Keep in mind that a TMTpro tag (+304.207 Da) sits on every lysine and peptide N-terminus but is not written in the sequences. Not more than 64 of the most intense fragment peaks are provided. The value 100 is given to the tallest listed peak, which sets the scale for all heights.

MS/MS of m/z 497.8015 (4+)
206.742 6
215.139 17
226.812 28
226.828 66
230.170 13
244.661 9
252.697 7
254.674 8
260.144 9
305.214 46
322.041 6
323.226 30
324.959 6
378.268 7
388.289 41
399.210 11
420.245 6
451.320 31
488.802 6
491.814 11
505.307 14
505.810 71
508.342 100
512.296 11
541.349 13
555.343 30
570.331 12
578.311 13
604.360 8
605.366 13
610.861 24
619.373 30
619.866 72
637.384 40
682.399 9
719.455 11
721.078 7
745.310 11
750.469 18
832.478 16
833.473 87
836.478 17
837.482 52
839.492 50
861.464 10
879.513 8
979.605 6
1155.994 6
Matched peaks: y2^2+ at 254.674, tag ion at 305.214, a1 at 378.268, y1 at 451.320, b4^2+ at 505.810, y2 at 508.342, b5^2+ at 555.343, b3 at 578.311, b6-18^2+ at 610.861, y3-18 at 619.373, b6^2+ at 619.866, y3 at 637.384, y4 at 750.469, y5 at 879.513
Top hit: TGDKVELEGK - 0.99
Share of listed intensity explained: 44%; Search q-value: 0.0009; Observed mass: 1987.177 Da; Order not fixed by the main ion series: T1-D3

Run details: The peptides result from digestion with trypsin. Instrument of acquisition: Orbitrap Fusion Lumos.